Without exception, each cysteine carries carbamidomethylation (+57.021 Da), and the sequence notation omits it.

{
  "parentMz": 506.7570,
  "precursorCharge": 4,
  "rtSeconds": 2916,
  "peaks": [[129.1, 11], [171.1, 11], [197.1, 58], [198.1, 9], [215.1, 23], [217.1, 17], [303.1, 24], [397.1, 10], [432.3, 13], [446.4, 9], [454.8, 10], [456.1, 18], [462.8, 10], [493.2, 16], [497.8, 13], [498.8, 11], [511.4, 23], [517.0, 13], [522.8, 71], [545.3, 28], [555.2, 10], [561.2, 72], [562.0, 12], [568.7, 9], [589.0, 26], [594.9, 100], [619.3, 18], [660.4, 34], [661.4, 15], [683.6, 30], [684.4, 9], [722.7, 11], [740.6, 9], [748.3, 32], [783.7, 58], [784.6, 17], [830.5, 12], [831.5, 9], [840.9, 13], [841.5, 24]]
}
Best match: ELTDAEIREHGLDLEQR
Est. probability: 0.99
Mods: none; Formula: C84H138N26O32; Error: +0.9 ppm; Bonds covered: 10 of 16
Ion assignments: y2 = 303.1 | y3 = 432.3 | y13+++ = 522.8 | y4 = 545.3 | y14+++ = 561.2 | y15+++ = 594.9 | y5 = 660.4 | y5 M+1 = 661.4 | y11++ = 683.6 | b13++ = 740.6 | y12++ = 748.3 | y13++ = 783.7 | y7 = 830.5 | y14++ = 840.9

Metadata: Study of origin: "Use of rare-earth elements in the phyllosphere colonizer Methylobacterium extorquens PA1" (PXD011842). Taxon: Methylorubrum extorquens PA1. Sample details: strain: PA1; material: bacterial cells; setting: in planta (Arabidopsis thaliana phyllosphere). For digestion, trypsin was used. Acquired on Orbitrap Fusion with HCD. The fragment scans are low resolution (about ±0.5 m/z).